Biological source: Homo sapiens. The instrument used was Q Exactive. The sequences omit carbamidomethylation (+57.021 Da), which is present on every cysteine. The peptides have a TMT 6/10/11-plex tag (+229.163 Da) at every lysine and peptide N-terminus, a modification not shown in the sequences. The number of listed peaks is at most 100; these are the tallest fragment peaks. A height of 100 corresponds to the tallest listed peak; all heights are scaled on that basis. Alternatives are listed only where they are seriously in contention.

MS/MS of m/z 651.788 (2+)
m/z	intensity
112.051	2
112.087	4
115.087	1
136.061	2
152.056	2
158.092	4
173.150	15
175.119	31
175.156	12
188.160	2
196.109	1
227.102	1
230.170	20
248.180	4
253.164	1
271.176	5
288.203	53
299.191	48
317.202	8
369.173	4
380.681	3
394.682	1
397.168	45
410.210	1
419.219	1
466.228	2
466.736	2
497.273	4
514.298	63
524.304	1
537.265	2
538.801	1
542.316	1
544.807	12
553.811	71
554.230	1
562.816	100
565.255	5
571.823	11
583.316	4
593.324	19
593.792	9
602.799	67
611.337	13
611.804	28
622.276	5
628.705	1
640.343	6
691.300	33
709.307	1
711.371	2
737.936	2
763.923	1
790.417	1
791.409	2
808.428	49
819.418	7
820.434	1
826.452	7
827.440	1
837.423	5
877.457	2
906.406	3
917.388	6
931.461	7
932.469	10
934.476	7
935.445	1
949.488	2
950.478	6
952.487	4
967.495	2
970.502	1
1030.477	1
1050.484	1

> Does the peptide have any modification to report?
Yes. To be listed: phosphorylation on S1 and phosphorylation on S5.

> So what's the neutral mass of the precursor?
The neutral mass is 1301.561 Da, from (m/z − 1.00728) × 2.

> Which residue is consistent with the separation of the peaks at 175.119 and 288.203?
The spacing of 113.084 matches leucine or isoleucine (L/I), whose residue mass is 113.084.

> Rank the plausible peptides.
1. S[Phospho]PAGS[Phospho]PELR, probability 0.99

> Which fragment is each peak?
y(1) 175.119, y(2) 288.203, y(4) 514.298, y(8) 906.406, b(1) 397.168, b(3) 565.255, b(4) 622.276, y(1)-NH3 158.092, y(2)-NH3 271.176, y(4)-NH3 497.273, y(5)-H3PO4 583.316, y(6)-H3PO4 640.343, y(7)-H3PO4 711.371, y(8)-H3PO4 808.428, b(4)-H3PO4 524.304, b(5)-H3PO4 691.300, b(7)-H3PO4 917.388, b(8)-H3PO4 1030.477, a(1) 369.173, a(2) 466.228, a(3) 537.265, p-H3PO4++ 602.799, internal-PE 227.102, Imm-R-NH3 112.087, intact tag 230.170